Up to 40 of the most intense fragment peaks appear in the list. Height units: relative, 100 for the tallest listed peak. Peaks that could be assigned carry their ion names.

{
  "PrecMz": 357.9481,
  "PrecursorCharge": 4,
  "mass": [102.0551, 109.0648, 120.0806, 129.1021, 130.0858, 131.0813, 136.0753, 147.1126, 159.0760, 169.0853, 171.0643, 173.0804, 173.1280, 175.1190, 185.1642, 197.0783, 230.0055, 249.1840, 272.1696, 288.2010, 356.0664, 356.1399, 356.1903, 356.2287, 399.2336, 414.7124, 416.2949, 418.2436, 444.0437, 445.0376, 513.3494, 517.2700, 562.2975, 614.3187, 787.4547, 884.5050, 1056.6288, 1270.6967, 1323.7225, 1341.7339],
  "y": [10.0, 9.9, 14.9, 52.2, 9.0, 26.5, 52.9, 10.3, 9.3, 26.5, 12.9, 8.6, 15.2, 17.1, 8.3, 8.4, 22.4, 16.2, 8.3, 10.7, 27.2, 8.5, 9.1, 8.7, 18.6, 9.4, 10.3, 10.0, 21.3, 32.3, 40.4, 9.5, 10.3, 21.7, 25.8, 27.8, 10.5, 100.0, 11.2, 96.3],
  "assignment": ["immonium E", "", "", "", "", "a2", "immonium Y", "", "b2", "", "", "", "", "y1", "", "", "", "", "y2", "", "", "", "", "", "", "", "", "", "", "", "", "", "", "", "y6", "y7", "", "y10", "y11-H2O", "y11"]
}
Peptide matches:
#1 SATREPPYRVPR	99%
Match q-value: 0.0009
Precursor neutral mass: 1427.763 Da

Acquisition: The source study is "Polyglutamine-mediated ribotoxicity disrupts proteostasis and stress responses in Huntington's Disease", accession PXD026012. Species in the dataset: Homo sapiens and Mus musculus. Proteolytic enzyme: trypsin. Processing: isotope clusters collapsed and converted to charge 1; other peaks left as measured.